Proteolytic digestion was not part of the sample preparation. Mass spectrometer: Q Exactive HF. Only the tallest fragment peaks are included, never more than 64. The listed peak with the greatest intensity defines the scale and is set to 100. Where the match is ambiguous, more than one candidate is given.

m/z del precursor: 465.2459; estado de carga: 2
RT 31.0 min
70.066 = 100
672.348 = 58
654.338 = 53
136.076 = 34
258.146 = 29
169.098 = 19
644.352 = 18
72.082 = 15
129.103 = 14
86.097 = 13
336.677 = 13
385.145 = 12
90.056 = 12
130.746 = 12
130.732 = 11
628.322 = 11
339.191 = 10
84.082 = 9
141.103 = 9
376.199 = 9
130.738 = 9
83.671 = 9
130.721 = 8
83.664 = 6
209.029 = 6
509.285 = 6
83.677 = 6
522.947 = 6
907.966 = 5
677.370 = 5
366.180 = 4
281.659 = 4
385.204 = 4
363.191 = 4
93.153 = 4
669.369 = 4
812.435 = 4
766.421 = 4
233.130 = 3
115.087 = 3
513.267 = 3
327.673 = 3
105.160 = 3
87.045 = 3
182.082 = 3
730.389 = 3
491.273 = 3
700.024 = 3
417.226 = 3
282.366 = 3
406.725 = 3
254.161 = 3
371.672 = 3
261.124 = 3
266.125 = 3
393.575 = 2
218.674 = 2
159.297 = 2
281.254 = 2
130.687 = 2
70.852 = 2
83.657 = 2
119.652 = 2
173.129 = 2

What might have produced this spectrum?
* YPRPGTPAA	99%

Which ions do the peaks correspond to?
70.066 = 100 P immonium
672.348 = 58 b6
654.338 = 53 b6-H2O
136.076 = 34 Y immonium
258.146 = 29 y3
169.098 = 19 internal PA
644.352 = 18 a6
72.082 = 15 unassigned
129.103 = 14 unassigned
86.097 = 13 unassigned
336.677 = 13 b6^2+
385.145 = 12 unassigned
90.056 = 12 y1
130.746 = 12 unassigned
130.732 = 11 unassigned
628.322 = 11 unassigned
339.191 = 10 unassigned
84.082 = 9 unassigned
141.103 = 9 internal PA-CO
376.199 = 9 b7-H2O^2+
130.738 = 9 unassigned
83.671 = 9 unassigned
130.721 = 8 unassigned
83.664 = 6 unassigned
209.029 = 6 unassigned
509.285 = 6 internal PRPGT
83.677 = 6 unassigned
522.947 = 6 unassigned
907.966 = 5 unassigned
677.370 = 5 unassigned
366.180 = 4 unassigned
281.659 = 4 unassigned
385.204 = 4 b7^2+
363.191 = 4 unassigned
93.153 = 4 unassigned
669.369 = 4 y7
812.435 = 4 unassigned
766.421 = 4 y8
233.130 = 3 a2
115.087 = 3 unassigned
513.267 = 3 y6
327.673 = 3 b6-H2O^2+
105.160 = 3 unassigned
87.045 = 3 unassigned
182.082 = 3 unassigned
730.389 = 3 unassigned
491.273 = 3 unassigned
700.024 = 3 unassigned
417.226 = 3 b3
282.366 = 3 unassigned
406.725 = 3 unassigned
254.161 = 3 internal PR
371.672 = 3 unassigned
261.124 = 3 b2
266.125 = 3 unassigned
393.575 = 2 unassigned
218.674 = 2 unassigned
159.297 = 2 unassigned
281.254 = 2 unassigned
130.687 = 2 unassigned
70.852 = 2 unassigned
83.657 = 2 unassigned
119.652 = 2 unassigned
173.129 = 2 unassigned

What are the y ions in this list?
y1, y3, y6, y7 and y8.

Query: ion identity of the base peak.
Assignment for m/z 70.066: P immonium, i.e. the immonium ion of proline.

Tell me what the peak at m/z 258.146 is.
m/z 258.146 is labelled y3, which refers to the last 3 residues (PAA), charge 1+.